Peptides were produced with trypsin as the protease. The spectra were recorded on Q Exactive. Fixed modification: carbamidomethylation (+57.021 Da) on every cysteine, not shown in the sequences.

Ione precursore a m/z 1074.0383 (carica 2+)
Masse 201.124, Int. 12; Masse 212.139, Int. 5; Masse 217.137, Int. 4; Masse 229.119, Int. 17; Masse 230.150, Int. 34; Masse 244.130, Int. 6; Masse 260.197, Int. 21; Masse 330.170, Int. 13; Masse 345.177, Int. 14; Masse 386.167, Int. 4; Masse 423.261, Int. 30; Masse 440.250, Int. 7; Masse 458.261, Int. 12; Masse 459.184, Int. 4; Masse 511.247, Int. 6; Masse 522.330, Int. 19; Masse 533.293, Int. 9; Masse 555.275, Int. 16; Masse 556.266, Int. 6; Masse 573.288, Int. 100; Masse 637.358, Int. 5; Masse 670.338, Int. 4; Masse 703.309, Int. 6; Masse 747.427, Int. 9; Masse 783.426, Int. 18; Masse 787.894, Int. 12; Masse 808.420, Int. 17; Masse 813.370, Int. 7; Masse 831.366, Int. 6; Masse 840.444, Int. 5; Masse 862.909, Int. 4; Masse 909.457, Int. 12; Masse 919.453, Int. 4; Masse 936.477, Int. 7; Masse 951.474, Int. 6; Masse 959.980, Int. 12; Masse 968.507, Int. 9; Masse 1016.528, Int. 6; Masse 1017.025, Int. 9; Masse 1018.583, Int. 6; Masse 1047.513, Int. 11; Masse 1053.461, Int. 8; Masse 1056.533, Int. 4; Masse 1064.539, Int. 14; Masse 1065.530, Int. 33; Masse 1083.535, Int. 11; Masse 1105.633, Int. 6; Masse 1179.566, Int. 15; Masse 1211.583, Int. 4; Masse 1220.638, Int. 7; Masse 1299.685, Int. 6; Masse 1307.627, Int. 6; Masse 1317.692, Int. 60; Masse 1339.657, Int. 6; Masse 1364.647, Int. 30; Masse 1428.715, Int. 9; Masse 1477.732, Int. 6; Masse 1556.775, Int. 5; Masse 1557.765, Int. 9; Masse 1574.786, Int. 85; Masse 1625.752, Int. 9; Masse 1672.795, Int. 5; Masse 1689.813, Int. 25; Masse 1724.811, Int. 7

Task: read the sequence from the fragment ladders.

For precursor m/z 1074.0383 and charge 2+: neutral mass 2146.062 Da.

For the y series, read from the C-terminus and start from water plus a proton (19.018):
y2 260.197: +241.179 = possibly K + L/I
y3 423.261: +163.064 = Y
y4 522.330: +99.069 = V
y5 637.358: +115.028 = D
y7 808.420: +171.062 = possibly G + N
y8 936.477: +128.057 = Q
y9 1064.539: +128.062 = Q
y10 1179.566: +115.027 = D
y11 1307.627: +128.061 = Q
y12 1364.647: +57.020 = G
y13 1477.732: +113.085 = L/I
y14 1574.786: +97.054 = P
y15 1689.813: +115.027 = D
Subtract the last y ion from the whole peptide (MH+): 457.26 = a stretch that the mass alone does not identify

b series | from N-terminus | start H+ (1.007):
b2 229.119: +228.112 = possibly D + L/I, or E + V, or M + P
b3 330.170: +101.051 = T
b4 458.261: +128.091 = K
b5 573.288: +115.027 = D
b6 670.338: +97.050 = P
b7 783.426: +113.088 = L/I
b8 840.444: +57.018 = G
b9 968.507: +128.063 = Q
b10 1083.535: +115.028 = D
b11 1211.583: +128.048 = Q
b12 1339.657: +128.074 = Q
b? 1625.752: +286.095 = a stretch that the mass alone does not identify
b? 1724.811: +99.059 = V
Interval from the last b ion to the full peptide (MH+ less H2O): 404.25 = a stretch that the mass alone does not identify

Putting the steps together: <gap 228.112>TKDPLGQDQQ<gap 171.062>DVY<gap 241.179>. This is not a full sequence. Read L as L or I.

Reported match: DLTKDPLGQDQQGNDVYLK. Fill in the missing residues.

DL accounts for the 228.112 gap (calc. 228.111).
GN accounts for the 171.062 gap (calc. 171.064).
LK accounts for the 241.179 gap (calc. 241.179).
Total: 2146.054 Da calculated, 2146.062 Da from the precursor.

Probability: 99%
Explained peaks:
| m/z | ion |
|---|---|
| 573.288 | b5 |
| 1574.786 | y14 |
| 230.150 | int TK |
| 1065.530 | prec-NH3++ |
| 1364.647 | y12 |
| 423.261 | y3 |
| 1689.813 | y15 |
| 260.197 | y2 |
| 522.330 | y4 |
| 783.426 | b7 |
| 229.119 | b2 |
| 808.420 | y7 |
| 555.275 | b5-H2O |
| 1179.566 | y10 |
| 345.177 | int TKD |
| 1064.539 | y9 |
| 330.170 | b3 |
| 201.124 | a2 |
| 909.457 | y16++ |
| 959.980 | y17++ |
| 458.261 | b4 |
| 787.894 | y14++ |
| 1083.535 | b10 |
| 1047.513 | y9-NH3 |
| 1557.765 | y14-NH3 |
| 968.507 | b9 |
| 1017.025 | y18++ isotope |
| 1625.752 | b15 |
| 440.250 | b4-H2O |
| 813.370 | b15++ |
| 1724.811 | b16 |
| 936.477 | y8 |
| 1016.528 | y18++ |
| 1339.657 | b12 |
| 244.130 | int KD |
| 1307.627 | y11 |
| 951.474 | b9-NH3 |
| 1477.732 | y13 |
| 556.266 | b5-NH3 |
| 511.247 | int PLGQD |
| 840.444 | b8 |
| 637.358 | y5 |
| 212.139 | int TK-H2O |
| 1672.795 | y15-NH3 |
| 1556.775 | y14-H2O |
| 670.338 | b6 |
| 919.453 | y8-NH3 |
| 386.167 | int GNDV |
| 1211.583 | b11 |
| 862.909 | b16++ |
Likely also present: MISNQEQPDSGTITLGETVK, 2+, precursor 1074.53. Ions: y5 533.293, b6 703.309, y7 747.427, b7 831.366, y10 1018.583, y12 1220.638, y13 1317.692